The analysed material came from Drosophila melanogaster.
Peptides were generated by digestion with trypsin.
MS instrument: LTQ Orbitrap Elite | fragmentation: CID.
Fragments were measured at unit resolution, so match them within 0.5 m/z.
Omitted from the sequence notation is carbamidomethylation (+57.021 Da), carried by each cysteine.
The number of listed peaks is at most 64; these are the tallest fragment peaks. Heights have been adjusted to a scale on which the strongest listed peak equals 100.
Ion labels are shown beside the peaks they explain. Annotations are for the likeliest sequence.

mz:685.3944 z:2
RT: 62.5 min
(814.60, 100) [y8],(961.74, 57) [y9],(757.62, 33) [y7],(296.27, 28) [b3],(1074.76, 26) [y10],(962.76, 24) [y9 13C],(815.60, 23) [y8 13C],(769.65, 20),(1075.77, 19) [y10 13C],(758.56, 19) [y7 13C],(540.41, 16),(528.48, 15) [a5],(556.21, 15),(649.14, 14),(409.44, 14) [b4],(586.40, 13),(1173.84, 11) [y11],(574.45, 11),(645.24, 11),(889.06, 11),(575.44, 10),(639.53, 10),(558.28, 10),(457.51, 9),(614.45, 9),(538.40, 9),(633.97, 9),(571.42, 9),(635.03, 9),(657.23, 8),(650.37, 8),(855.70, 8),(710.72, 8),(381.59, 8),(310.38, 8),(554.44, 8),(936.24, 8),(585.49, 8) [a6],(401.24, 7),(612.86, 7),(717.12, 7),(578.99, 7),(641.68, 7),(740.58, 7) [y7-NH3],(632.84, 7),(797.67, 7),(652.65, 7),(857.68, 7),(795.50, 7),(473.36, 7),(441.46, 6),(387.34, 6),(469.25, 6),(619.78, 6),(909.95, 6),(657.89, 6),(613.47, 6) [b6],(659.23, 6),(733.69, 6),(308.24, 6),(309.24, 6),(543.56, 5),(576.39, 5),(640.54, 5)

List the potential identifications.
PVVLFGPVSDLAR 99%